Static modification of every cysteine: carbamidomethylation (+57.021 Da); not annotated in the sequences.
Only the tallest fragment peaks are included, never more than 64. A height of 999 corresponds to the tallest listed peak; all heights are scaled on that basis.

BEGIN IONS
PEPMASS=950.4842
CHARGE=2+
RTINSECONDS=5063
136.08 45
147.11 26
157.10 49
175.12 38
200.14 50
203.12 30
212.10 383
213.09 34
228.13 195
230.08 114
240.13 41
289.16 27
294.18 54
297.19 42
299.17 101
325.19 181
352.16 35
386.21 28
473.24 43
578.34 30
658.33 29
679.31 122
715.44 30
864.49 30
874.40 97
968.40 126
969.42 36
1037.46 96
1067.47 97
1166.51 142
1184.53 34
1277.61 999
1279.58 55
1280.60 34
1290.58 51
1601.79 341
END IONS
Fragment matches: 175.12 = y1, 200.14 = a2, 212.10 = internal PN, 228.13 = b2, 230.08 = internal DN, 289.16 = y3, 299.17 = b3, 325.19 = internal PNI, 679.31 = y6, 968.40 = y9, 1067.47 = y10, 1277.61 = y12, 1601.79 = y15
Call: NLAPNIPIVSSDNFEGGR [0.90]
Elemental formula: C82H130N24O28
Theoretical neutral mass: 1898.9486 Da
Precursor error: +2.7 ppm
Bonds covered: 8 of 17
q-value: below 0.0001
Source protein: Sucrose operon repressor (scrR, Q54430)
Stretches of unproven order: N1-L2, P4-I6, P7-I8, S10-D12, N13-E15

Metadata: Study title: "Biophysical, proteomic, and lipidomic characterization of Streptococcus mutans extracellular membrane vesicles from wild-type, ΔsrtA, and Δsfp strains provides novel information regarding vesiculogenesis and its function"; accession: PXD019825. Organism of origin: Streptococcus mutans serotype C. Conditions of this sample: material: cytoplasmic membrane; medium: Terleckyj defined medium; genotype: srtA deletion. Protease for the digest: trypsin. Note that the instrument was Q Exactive HF.